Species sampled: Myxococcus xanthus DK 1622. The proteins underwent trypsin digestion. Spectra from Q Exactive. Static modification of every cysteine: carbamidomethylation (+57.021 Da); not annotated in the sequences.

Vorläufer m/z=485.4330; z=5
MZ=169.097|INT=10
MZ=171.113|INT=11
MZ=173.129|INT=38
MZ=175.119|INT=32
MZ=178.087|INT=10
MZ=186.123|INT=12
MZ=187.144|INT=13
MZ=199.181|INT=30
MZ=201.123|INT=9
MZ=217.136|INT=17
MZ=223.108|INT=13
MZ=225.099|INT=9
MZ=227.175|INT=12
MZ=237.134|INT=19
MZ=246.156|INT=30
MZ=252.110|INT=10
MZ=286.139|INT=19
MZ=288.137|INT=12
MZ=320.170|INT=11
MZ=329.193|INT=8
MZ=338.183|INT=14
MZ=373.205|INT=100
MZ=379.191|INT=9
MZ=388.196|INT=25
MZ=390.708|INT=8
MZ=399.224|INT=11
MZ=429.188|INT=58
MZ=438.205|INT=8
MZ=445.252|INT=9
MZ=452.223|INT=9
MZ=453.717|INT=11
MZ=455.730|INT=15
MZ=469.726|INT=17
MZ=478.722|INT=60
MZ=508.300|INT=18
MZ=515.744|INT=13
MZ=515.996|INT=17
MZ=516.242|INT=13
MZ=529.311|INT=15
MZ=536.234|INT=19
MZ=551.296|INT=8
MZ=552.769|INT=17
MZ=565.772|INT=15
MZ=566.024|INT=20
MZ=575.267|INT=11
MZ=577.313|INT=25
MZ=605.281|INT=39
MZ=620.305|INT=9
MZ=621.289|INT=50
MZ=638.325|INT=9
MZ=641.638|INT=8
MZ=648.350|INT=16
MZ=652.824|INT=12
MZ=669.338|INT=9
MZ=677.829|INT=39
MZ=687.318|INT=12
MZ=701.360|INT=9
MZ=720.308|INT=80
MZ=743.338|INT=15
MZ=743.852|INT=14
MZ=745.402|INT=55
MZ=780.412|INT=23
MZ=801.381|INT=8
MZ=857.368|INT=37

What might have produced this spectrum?
YSLHNVSHMLGLDVHDCAQAR (confidence 99%)

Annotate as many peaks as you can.
mz,ion
175.119,y1
246.156,y2
445.252,y4
605.281,y5
720.308,y6
857.368,y7
429.188,y7(2+)
478.722,y8(2+)
536.234,y9(2+)
621.289,y11(2+)
677.829,y12(2+)
452.223,y12(3+)
641.638,y17(3+)
687.318,y18(3+)
801.381,b7
469.726,b8(2+)
620.305,b11(2+)
223.108,a2
171.113,internal LG
173.129,internal SL-CO
201.123,internal SL
225.099,internal SH
237.134,internal VH
252.110,internal HN
286.139,internal GLD
320.170,internal SLH-H2O
338.183,internal SLH
399.224,internal LGLD